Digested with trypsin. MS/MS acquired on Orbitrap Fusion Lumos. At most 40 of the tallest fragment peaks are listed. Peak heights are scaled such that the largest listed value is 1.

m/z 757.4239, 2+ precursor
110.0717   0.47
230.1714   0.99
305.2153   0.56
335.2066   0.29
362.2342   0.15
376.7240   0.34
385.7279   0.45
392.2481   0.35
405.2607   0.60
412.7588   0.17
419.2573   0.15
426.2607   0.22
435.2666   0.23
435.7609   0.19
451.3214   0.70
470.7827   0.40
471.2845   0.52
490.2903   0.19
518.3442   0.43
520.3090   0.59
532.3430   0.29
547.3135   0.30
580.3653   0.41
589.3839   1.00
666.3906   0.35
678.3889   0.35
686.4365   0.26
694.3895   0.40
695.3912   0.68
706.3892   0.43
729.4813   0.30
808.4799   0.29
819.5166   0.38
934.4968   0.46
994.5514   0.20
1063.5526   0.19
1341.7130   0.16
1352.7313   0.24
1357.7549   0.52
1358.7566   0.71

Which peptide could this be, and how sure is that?
[TMTpro]-SQELGDEK[TMTpro] (prob. 0.95)

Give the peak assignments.
305.2153: tag ion
392.2481: b1
451.3214: y1
520.3090: b2
580.3653: y2
695.3912: y3
934.4968: b6
994.5514: y6

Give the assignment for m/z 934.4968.
m/z 934.4968 is due to b6, that is, the first 6 residues (SQELGD), charge 1+.